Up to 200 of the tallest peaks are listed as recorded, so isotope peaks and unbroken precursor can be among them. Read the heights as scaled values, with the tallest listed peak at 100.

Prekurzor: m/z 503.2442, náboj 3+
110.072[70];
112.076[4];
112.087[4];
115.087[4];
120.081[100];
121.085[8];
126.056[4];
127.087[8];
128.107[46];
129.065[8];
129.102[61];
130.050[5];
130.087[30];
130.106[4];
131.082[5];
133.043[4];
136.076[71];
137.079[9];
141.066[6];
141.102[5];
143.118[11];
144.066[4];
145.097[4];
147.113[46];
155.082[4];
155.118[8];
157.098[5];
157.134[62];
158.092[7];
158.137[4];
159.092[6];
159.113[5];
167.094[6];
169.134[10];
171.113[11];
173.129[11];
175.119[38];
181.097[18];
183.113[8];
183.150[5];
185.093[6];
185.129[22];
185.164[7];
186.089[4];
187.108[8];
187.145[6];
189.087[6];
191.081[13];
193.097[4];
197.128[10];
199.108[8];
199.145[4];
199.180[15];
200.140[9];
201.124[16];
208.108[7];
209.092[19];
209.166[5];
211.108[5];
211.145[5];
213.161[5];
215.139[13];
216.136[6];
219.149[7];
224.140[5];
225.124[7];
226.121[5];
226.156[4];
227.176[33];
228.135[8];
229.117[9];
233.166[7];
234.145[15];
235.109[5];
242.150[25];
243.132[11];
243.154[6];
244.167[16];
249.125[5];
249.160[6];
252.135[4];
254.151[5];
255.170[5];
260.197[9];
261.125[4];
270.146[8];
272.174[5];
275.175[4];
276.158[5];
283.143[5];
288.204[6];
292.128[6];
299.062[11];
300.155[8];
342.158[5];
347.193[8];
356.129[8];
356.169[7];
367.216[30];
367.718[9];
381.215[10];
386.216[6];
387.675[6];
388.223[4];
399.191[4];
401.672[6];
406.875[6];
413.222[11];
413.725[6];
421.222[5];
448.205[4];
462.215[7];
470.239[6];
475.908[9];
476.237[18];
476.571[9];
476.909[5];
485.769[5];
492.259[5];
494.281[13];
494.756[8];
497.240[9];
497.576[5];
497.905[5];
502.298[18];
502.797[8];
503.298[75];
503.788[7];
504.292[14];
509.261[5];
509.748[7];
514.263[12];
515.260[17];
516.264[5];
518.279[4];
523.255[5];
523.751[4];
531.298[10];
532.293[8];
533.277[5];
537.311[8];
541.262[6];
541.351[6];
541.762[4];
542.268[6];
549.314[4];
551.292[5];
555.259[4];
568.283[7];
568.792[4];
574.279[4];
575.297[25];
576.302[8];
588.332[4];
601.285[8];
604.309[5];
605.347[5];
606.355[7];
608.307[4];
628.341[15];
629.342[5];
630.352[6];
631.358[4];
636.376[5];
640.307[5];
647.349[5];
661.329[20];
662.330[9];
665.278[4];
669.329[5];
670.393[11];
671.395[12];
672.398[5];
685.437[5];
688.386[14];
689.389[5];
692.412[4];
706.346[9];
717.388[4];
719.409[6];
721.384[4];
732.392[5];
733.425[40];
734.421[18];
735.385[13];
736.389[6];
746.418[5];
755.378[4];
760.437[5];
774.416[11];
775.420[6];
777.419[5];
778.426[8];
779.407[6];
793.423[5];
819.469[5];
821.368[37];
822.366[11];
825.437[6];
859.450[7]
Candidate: QPM(ox)FYHLGHFSK
Reliability: 99%
Modified residues: oxidation on M3; Monoisotopic mass: 1506.7078 Da; Mass error: +2.0 ppm; Protein: Lysosomal acid glucosylceramidase (GBA1, P04062); Residues: 453-464; Organism: Homo sapiens; Residues the ladder does not order: Q1-P2
Ions assigned: immonium H (110.07), immonium F (120.08), immonium F+i (121.09), y1-H2O (129.10), y1-NH3 (130.09), y1-H2O+i (130.11), immonium Y (136.08), immonium Y+i (137.08), y1 (147.11), b2-H2O (208.11), b2-NH3 (209.09), y2-H2O (216.14), b2 (226.12), y2 (234.15), internal-GHF (342.16), b3-NH3 (356.13), y3 (381.22), b6-H2O²⁺ (401.67), y7²⁺ (413.22), y7²⁺+i (413.73), y8²⁺ (494.76), parent-H2O³⁺ (497.24), parent-H2O³⁺+i (497.58), y4 (518.28), b9-H2O²⁺ (555.26), y9²⁺ (568.28), y5 (575.30), y5+i (576.30), b5-H2O (665.28), y6 (688.39), y6+i (689.39), y7 (825.44)

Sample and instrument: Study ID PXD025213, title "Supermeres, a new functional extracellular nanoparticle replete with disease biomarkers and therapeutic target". The sample analysed here came from Homo sapiens. The digesting enzyme was trypsin. Acquisition: HCD on Q Exactive Plus.